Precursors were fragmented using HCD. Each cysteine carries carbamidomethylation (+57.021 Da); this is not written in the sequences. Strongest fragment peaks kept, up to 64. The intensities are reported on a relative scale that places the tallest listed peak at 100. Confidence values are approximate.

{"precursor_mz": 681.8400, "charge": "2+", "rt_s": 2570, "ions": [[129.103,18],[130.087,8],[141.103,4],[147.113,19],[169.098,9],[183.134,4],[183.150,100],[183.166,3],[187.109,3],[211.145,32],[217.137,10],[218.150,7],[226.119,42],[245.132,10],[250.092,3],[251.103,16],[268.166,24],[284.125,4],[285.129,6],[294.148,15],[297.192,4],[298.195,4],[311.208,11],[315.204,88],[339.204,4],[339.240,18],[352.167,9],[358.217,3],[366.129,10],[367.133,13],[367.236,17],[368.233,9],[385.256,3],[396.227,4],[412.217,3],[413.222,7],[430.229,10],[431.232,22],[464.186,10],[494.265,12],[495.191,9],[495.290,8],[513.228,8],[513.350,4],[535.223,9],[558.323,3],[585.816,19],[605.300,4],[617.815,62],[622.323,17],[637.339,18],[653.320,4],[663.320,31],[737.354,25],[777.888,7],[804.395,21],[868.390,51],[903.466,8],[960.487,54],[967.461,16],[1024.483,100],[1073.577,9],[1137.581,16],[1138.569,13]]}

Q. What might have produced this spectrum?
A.
  GAPIGVMDQSLM[Oxidation]K (confidence 99%)

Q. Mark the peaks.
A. {"y9": 1024.483, "y11²⁺": 617.815, "y9-CH4SO": 960.487, "y7": 868.390, "b3": 226.119, "y6": 737.354, "internal PIG": 268.166, "y7-CH4SO": 804.395, "y11-CH4SO²⁺": 585.816, "y1": 147.113, "y1-H2O": 129.103, "internal PIGV": 367.236, "y5": 622.323, "y8": 967.461, "y10": 1137.581, "y2": 294.148, "y4": 494.265, "a4": 311.208, "a5": 368.233, "b6": 495.290, "y1-NH3": 130.087, "y8-CH4SO": 903.466, "b4": 339.204, "b5": 396.227, "y5-NH3": 605.300, "y5-CH4SO": 558.323}

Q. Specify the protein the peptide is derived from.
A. Band 4.1-like protein 2 (EPB41L2, O43491), residues 553 to 565.